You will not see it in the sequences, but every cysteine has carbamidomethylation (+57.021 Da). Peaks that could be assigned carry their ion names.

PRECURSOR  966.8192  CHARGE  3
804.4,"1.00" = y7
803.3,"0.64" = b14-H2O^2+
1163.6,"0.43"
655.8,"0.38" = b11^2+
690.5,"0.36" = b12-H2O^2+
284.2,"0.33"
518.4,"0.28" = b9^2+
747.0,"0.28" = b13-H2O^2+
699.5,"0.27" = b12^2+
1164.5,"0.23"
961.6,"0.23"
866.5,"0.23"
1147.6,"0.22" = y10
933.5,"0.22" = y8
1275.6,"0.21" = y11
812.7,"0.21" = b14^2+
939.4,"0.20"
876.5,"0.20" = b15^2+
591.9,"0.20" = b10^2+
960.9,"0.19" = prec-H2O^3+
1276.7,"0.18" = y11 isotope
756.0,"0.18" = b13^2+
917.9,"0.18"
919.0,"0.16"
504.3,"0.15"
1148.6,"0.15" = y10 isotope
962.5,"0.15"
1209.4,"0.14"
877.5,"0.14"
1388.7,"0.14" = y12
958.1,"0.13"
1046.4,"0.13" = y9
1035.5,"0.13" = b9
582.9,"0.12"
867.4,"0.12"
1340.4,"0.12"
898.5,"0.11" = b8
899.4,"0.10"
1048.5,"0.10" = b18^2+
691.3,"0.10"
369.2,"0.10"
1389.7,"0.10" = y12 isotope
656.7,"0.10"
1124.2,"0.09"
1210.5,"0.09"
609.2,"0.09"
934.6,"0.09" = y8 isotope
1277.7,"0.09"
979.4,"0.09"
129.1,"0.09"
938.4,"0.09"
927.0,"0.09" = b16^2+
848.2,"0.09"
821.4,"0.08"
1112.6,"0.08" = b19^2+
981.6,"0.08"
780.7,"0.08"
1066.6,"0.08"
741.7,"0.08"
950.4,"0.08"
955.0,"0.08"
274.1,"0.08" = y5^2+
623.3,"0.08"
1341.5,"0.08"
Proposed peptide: ADRQALNEHFQSILQTLEEQVSGER
Confidence in the match: 99%
Formula: C122H196N38O44 | Error: +3.1 ppm | Bonds covered: 13 of 24 | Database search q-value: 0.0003 | Protein match: Amyloid beta precursor like protein 1 (APLP1, P51693) | Species: Homo sapiens | Neutral mass: 2897.436 Da | Residues whose order the peaks leave open: A1-E8, V21-R25

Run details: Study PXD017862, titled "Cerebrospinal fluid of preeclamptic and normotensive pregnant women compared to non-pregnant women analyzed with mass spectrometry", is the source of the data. The sample was taken from Homo sapiens. Sample details: material: cerebrospinal fluid; clinical group: non-pregnant. Enzyme: trypsin. Note that the data were acquired on Orbitrap Fusion Lumos with HCD fragmentation. Fragment m/z values are accurate only to about 0.5.